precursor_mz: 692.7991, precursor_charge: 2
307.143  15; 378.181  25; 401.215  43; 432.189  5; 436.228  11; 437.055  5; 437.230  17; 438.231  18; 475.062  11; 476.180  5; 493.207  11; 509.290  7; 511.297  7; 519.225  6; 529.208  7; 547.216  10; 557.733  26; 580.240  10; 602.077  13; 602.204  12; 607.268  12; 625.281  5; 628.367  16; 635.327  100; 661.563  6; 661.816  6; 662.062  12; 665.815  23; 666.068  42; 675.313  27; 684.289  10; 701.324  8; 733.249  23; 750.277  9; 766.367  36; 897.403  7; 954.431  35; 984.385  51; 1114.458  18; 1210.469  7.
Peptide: GNVC[Carbamidomethyl]GMMPHPER (99%)
Formula: C55H89N19O17S3
Theoretical neutral mass: 1383.5846 Da
Explained intensity: 53%
Bond coverage: 7 of 11
Protein: Phosphoribosylformylglycinamidine synthase subunit PurQ (purQ, P65904)
Taxon: Staphylococcus aureus
Measured neutral mass: 1383.584 Da
Fragment annotation: 401.215 -> y3, 557.733 -> y9²⁺, 602.204 -> b6-NH3, 607.268 -> y10²⁺, 635.327 -> y5, 684.289 -> precursor-NH3²⁺, 733.249 -> b7-NH3, 750.277 -> b7, 766.367 -> y6, 897.403 -> y7, 954.431 -> y8, 984.385 -> b9, 1114.458 -> y9

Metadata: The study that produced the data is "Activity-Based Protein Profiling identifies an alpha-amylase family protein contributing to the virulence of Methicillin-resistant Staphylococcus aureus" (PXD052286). Taxon: Staphylococcus aureus. Sample conditions: strain: USA300 JE2; material: cells; medium: tryptic soy agar with 100 mM MgCl2; time: 24 h growth; extract: streptavidin enrichment of probe-labelled proteins. Proteolysis: trypsin. How were the spectra acquired? On LTQ Orbitrap, using CID.